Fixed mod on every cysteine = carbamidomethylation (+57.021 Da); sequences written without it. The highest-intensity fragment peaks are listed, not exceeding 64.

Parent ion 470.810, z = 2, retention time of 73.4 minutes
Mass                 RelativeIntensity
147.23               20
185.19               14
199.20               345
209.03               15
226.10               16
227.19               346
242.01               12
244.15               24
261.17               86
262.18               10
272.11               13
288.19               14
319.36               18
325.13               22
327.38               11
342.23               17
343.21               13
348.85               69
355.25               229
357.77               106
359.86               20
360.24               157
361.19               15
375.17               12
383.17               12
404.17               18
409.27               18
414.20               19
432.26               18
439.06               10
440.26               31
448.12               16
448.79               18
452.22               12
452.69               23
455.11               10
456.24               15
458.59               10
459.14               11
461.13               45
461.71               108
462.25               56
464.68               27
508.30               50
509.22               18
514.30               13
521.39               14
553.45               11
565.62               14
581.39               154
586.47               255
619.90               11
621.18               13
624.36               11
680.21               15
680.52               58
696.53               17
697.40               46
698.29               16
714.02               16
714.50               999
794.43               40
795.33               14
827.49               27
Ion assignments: 147.23: y1+ +K; 261.17: y2+ +N; 360.24: y3+ +V; 586.47: y5+ +LL; 714.50: y6+ +Q; 357.77: y6++; 827.49: y7+ +I; 227.19: b2+ +LI; 355.25: b3+ +Q; 581.39: b5+ +LL; 680.52: b6+ +V; 794.43: b7+ +N; 244.15: y2-NH3+; 697.40: y6-NH3+; 199.20: a2+; 440.26: a4+; 461.71: precursor-H2O++; 361.19: y3+ isotope; 698.29: y6-NH3+ isotope; 795.33: b7+ isotope
Possible sequences:
  LIQLLVNK: 0.99
PTMs: none
Calculated monoisotopic mass: 939.6117 Da
Share of listed intensity explained: 79%
Cleavages seen: 6 of 7
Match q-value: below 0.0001
Protein: Uncharacterized protein (AB1Y20_011381, A0AB34INS0)
Protein positions: 739-746
Species: Prymnesium parvum
Measured neutral mass: 939.605 Da

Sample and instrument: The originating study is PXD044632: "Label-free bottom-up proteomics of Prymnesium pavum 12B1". The origin of the sample is Prymnesium parvum. Recorded for this sample: strain: 12B1; material: lyophilized cell pellet; extract: tryptic peptides (urea/SDS lysate). Proteins were digested with trypsin. Note that the data were acquired on Orbitrap Fusion with CID fragmentation. Fragments were measured at unit resolution, so match them within 0.5 m/z.